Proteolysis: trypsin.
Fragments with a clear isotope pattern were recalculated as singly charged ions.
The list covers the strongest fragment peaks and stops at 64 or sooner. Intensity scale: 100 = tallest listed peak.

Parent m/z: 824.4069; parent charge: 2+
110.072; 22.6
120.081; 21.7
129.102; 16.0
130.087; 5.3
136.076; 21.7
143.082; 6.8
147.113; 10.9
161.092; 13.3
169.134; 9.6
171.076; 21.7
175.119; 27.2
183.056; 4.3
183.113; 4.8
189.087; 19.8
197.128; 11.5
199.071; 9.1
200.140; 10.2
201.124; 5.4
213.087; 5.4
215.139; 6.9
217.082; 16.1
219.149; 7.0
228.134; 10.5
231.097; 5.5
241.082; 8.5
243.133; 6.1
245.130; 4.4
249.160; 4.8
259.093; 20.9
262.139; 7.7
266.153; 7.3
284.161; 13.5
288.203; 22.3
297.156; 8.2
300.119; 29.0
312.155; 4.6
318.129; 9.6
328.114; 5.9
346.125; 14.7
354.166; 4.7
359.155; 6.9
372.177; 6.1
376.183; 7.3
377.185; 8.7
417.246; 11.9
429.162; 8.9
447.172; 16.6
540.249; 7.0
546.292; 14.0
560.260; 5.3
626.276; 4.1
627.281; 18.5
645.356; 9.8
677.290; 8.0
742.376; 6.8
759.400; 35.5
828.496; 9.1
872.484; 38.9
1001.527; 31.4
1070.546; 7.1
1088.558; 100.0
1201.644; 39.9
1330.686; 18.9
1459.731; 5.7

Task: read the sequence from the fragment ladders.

Precursor at m/z 824.4069 and 2+, hence neutral mass 1646.799 Da.

Take water plus a proton (19.018) as the start and read the y series from the C-terminus:
y1 175.119: +156.101 = R
y2 288.203: +113.084 = L/I
y3 417.246: +129.043 = E
y4 546.292: +129.046 = E
y5 645.356: +99.064 = V
y6 759.400: +114.044 = N
y7 872.484: +113.084 = L/I
y8 1001.527: +129.043 = E
y9 1088.558: +87.031 = S
y10 1201.644: +113.086 = L/I
y11 1330.686: +129.042 = E
y12 1459.731: +129.045 = E
MH+ exceeds the last y ion by 188.08, corresponding to a gap consistent with G + M, or S + T

b-ion ladder, read starting at the N-terminus, from a single proton (1.007):
b2 189.087: +188.080 = a gap consistent with G + M, or S + T
b3 318.129: +129.042 = E
b4 447.172: +129.043 = E
b5 560.260: +113.088 = L/I

From these steps alone: <gap 188.080>EELSELNVEELR. L = Leu or Ile.

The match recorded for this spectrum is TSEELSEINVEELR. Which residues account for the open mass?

TS accounts for the 188.080 gap (calc. 188.080).
The whole peptide comes to 1646.800 Da, against 1646.799 measured.

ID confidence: 0.99
Explained peaks: y9 at 1088.558; y10 at 1201.644; y7 at 872.484; y6 at 759.400; y8 at 1001.527; b3-H2O at 300.119; y1 at 175.119; y2 at 288.203; b2-H2O at 171.076; internal EE at 259.093; b2 at 189.087; y11 at 1330.686; b4 at 447.172; internal SE at 217.082; internal SEE at 346.125; y4 at 546.292; a2 at 161.092; y3 at 417.246; internal IN at 228.134; internal IN-CO at 200.140; y5 at 645.356; b3 at 318.129; internal SE-H2O at 199.071; b4-H2O at 429.162; internal EE-H2O at 241.082; y9-H2O at 1070.546; internal EL-CO at 215.139; y6-NH3 at 742.376; internal EEL at 372.177; internal EL at 243.133; internal SEE-H2O at 328.114; y12 at 1459.731; internal EE-CO at 231.097; internal LS at 201.124; b5 at 560.260; internal LS-H2O at 183.113; internal EEL-H2O at 354.166